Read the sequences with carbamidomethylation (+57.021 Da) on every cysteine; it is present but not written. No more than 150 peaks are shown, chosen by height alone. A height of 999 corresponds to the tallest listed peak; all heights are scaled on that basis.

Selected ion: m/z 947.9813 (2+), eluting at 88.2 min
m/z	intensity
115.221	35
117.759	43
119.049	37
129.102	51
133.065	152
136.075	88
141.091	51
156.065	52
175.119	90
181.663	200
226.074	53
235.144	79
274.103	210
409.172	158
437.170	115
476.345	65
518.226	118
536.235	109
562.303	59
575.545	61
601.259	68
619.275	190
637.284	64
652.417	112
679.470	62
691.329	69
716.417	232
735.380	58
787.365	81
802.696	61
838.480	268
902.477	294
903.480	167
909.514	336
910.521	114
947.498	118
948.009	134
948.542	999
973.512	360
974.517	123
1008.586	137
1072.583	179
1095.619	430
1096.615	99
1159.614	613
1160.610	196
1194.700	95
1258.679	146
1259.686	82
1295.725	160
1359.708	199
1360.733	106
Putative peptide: TGDYVTVSVAGEPVM(+15.99)VVR, probability 0.99
Mods: oxidation on M15 | Matched intensity: 63% | Protein: Possible dioxygenase (Rv3161c, O53311) | Measured neutral mass: 1893.948 Da
Ion assignments:
  136.075 Y immonium
  175.119 y1
  274.103 b3
  409.172 a4
  437.170 b4
  518.226 b5-H2O
  536.235 b5
  619.275 b6-H2O
  637.284 b6
  652.417 y6-CH4SO
  716.417 y6
  838.480 y8-CH4SO
  902.477 y8
  903.480 y8 iso1
  909.514 y9-CH4SO
  910.521 y9-CH4SO iso1
  973.512 y9
  974.517 y9 iso1
  1008.586 y10-CH4SO
  1072.583 y10
  1095.619 y11-CH4SO
  1096.615 y11-CH4SO iso1
  1159.614 y11
  1160.610 y11 iso1
  1258.679 y12
  1259.686 y12 iso1
  1295.725 y13-CH4SO

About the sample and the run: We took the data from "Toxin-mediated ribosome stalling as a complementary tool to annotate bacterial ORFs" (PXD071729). organism=Mycobacterium tuberculosis H37Rv. The protease here was trypsin. Acquired on Orbitrap Eclipse.